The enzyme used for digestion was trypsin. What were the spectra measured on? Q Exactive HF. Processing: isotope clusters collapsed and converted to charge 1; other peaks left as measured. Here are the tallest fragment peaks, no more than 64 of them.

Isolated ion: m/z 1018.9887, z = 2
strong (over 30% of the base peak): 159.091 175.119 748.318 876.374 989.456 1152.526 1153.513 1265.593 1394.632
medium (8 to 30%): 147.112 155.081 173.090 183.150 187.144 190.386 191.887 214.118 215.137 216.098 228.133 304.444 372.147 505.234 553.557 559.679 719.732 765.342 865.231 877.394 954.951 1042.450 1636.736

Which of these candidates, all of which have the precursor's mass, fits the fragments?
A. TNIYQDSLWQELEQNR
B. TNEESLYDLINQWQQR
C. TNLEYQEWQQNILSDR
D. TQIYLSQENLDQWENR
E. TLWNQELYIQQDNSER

E. The b and y ions that match come to 2 for A, 2 for B, 2 for C, 1 for D and 10 for E.

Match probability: 0.99
Fragment matches: immonium W at 159.091, y1 at 175.119, a2 at 187.144, b2 at 215.137, int NQE at 372.147, y4 at 505.234, y6 at 748.318, y7 at 876.374, y8 at 989.456, y9 at 1152.526, y10 at 1265.593, y11 at 1394.632, y13 at 1636.736